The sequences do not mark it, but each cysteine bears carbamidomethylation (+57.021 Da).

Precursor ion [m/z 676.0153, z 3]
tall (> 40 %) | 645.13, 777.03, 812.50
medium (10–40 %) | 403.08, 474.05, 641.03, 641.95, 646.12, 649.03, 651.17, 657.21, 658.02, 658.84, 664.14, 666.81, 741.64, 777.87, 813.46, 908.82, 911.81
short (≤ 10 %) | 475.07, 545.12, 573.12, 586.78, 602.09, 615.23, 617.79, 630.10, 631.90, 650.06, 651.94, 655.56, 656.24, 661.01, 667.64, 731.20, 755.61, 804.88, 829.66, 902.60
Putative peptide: IAELEAENALLKGEAAPTEG
Assignment confidence: probable
Other candidates: none found
PTMs: none | Formula: C87H144N22O33 | Theoretical neutral mass: 2025.0266 Da | Share of listed intensity explained: 33% | Source protein: c-Myc-binding protein (PIBRA_LOCUS10283, A0A9P0TSI7) | Position in protein: 68-87 | Measured neutral mass: 2025.024 Da | Order not fixed by the main ion series: I1-K12, G13-E14, P17-T18, E19-G20
Marked peaks: y_4 403.08, y_5 474.05, y_6 545.12, y_8 731.20, b_14++ 741.64, b_15++ 777.03, b_16++ 812.50, b_18++ 911.81, y_7-H2O 656.24

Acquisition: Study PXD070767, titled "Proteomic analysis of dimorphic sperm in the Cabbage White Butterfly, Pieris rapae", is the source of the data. The origin of the sample is Pieris rapae rapae. Sperm from ejaculatory duct separated by panning in PBS with protease inhibitor, pelleted; tryptic peptides on 50 cm PepMap C18, 240 min gradient, Orbitrap Fusion Lumos DDA positive mode, CID MS2; label-free quantification in Proteome Discoverer 2.4. Recorded for this sample: health: wild-caught adult male. Enzyme: trypsin. Instrument and fragmentation method: Orbitrap Fusion Lumos, CID. The fragment scans are low resolution (about ±0.5 m/z).